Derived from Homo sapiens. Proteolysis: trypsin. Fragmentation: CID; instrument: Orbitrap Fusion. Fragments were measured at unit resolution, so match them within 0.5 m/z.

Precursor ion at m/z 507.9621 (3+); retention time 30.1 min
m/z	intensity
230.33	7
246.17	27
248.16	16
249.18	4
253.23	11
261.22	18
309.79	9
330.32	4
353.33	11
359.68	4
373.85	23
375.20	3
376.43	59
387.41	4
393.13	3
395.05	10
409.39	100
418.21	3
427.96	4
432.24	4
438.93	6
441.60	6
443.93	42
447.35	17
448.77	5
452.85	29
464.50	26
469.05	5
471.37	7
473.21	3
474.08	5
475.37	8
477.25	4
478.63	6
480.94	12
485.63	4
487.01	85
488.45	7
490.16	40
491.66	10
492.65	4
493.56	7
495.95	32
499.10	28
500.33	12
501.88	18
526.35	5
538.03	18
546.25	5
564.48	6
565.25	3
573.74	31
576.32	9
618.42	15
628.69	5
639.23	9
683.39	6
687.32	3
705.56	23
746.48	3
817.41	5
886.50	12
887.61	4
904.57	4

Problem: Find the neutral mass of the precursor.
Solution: A neutral mass of 1520.864 Da follows from (m/z − 1.00728) × 3.

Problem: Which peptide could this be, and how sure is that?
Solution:
- [TMT6plex]-AK[Acetyl]M[Oxidation]QASIEK[TMT6plex] - confident

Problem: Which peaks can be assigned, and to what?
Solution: 253.23 (y2 2+), 309.79 (b3 2+ or y3 2+), 353.33 (y4 2+), 373.85 (b4 2+), 376.43 (y1), 409.39 (b5 2+), 443.93 (b6-H2O 2+ or y6-H2O 2+), 452.85 (y6 2+ or b6 2+), 471.37 (b2), 526.35 (y7 2+), 573.74 (b8 2+), 618.42 (y3 or b3), 705.56 (y4), 746.48 (b4), 817.41 (b5), 886.50 (b6-H2O or y6-H2O)

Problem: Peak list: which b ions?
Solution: b2, b4, b5 and b8.

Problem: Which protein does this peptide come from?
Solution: Nucleophosmin (NPM1, P06748), residues 249 to 257.

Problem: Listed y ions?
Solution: y1, y2, y4 and y7.

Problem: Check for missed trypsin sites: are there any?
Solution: Zero.